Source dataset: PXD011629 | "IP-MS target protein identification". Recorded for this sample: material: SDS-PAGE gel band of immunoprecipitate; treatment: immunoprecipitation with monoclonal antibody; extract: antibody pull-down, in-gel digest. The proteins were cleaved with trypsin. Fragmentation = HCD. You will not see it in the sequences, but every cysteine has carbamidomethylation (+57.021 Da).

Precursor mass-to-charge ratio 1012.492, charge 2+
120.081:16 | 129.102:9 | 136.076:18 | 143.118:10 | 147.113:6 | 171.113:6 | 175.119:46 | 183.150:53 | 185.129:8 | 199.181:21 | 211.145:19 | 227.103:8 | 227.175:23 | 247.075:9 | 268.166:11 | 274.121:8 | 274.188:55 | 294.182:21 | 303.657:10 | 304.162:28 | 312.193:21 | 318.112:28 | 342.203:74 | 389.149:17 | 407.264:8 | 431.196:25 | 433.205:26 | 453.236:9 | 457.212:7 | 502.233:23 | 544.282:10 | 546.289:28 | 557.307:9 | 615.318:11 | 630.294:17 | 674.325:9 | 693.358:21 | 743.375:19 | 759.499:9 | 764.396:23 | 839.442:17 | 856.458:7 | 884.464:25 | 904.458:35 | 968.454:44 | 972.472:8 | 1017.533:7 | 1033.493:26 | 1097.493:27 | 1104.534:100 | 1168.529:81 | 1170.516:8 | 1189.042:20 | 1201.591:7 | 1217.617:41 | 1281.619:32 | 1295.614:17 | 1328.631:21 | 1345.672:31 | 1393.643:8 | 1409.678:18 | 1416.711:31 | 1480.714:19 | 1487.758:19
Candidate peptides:
1. LLDMAAQIAEGM[Oxidation]AFIEER (confidence 99%)
Modified residues: oxidation on M12
Theoretical neutral mass: 2022.9754 Da
Bonds covered: 14 of 17
Organism: Homo sapiens
Ions assigned: y10-CH4SO (1104.534), y10 (1168.529), b3 (342.203), y1 (175.119), y8 (968.454), y11-CH4SO (1217.617), y8-CH4SO (904.458), y11 (1281.619), y13-CH4SO (1416.711), y12-CH4SO (1345.672), int DMA (318.112), y2 (304.162), y4 (546.289), y9 (1097.493), y3 (433.205), y9-CH4SO (1033.493), int LDMA (431.196), y6 (764.396), b2 (227.175), a2 (199.181), y5 (693.358), b7 (743.375), y14-CH4SO (1487.758), y13 (1480.714), y12 (1409.678), int DMAA (389.149), b8-NH3 (839.442), F immonium (120.081), b6 (615.318), b5 (544.282), int DM (247.075), int MAA (274.121), int IA (185.129), b8 (856.458)